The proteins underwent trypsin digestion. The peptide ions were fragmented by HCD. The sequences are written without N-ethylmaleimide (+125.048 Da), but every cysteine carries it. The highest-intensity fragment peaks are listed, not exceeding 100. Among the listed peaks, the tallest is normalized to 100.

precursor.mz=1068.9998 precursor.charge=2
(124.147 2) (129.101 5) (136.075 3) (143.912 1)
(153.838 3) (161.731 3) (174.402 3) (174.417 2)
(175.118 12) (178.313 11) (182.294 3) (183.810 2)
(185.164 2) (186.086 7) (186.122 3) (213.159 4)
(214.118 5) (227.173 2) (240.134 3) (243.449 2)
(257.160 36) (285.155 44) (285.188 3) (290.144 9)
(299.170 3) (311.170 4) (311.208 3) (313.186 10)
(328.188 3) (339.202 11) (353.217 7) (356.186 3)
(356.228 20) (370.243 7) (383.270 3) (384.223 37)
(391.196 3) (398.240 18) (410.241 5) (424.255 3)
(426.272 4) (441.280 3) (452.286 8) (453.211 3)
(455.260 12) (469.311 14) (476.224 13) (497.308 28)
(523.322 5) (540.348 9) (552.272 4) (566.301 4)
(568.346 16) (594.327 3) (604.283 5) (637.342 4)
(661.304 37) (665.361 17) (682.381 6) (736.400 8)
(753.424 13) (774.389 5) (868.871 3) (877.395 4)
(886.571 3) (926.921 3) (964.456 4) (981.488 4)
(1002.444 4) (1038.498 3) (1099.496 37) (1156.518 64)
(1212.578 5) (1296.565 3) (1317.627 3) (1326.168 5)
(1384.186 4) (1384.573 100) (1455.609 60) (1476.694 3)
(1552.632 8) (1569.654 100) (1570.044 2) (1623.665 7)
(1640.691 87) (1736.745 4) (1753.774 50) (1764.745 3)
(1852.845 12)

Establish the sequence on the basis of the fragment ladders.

The precursor ion (m/z 1068.9998, charge 2+) has a neutral mass of 2135.985 Da.

y series (read from the C-terminus; start 19.018, water plus a proton):
y1 175.118: +156.100 = R
y2 290.144: +115.026 = D
y3 476.224: +186.080 = W
y4 604.283: +128.059 = Q
y5 661.304: +57.021 = G
y6 774.389: +113.085 = L/I
y7 1002.444: +228.055 = C(+125.05)
y8 1099.496: +97.052 = P
y9 1156.518: +57.022 = G
y10 1384.573: +228.055 = C(+125.05)
y11 1455.609: +71.036 = A
y12 1569.654: +114.045 = N
y13 1640.691: +71.037 = A
y14 1753.774: +113.083 = L/I
y15 1852.845: +99.071 = V
End of the y ladder to MH+: 284.15 = possibly F + H, or Q + R (order not shown)

With a proton (1.007) as the starting point, the b ladder from the N-terminus reads:
b? 186.086: +185.079 = possibly A + N, or G + Q (order not shown)
b? 285.155: +99.069 = V
b? 384.223: +99.068 = V
b? 497.308: +113.085 = L/I
b? 568.346: +71.038 = A
b? 682.381: +114.035 = N
b? 753.424: +71.043 = A
b? 981.488: +228.064 = C(+125.05)
b? 1038.498: +57.010 = G
b? 1476.694: +438.196 = a gap that this step does not resolve

Result: [185.079 Da]VVLANACGPCLGQWDR, incomplete where a mass is shown. L stands for leucine or isoleucine, which have the same mass.

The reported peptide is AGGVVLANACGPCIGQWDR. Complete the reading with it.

185.079 Da is AGG, whose residues add up to 185.080.
Peptide mass: 2135.988 Da (calculated).

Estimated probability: 0.99
Ions assigned: y1 at 175.12, int VL-CO at 185.16, b3 at 186.09, int VL at 213.16, int GGV at 214.12, a4 at 257.16, b4 at 285.16, y2 at 290.14, int LAN at 299.17, int GGVV at 313.19, a5 at 356.23, b5 at 384.22, int VLAN at 398.24, a6 at 469.31, y3 at 476.22, b6 at 497.31, a7 at 540.35, b7 at 568.35, y4 at 604.28, y5 at 661.30, b8-NH3 at 665.36, b8 at 682.38, b9-NH3 at 736.40, b9 at 753.42, y6 at 774.39, y14-NH3++ at 868.87, y14++ at 877.40, y15++ at 926.92, b10-NH3 at 964.46, b10 at 981.49, y7 at 1002.44, b11 at 1038.50, y8 at 1099.50, y9 at 1156.52, y10 at 1384.57, y11 at 1455.61, b14 at 1476.69, y12-NH3 at 1552.63, y12 at 1569.65, y13-NH3 at 1623.67, y13 at 1640.69, y14-NH3 at 1736.75, y14 at 1753.77, y15 at 1852.85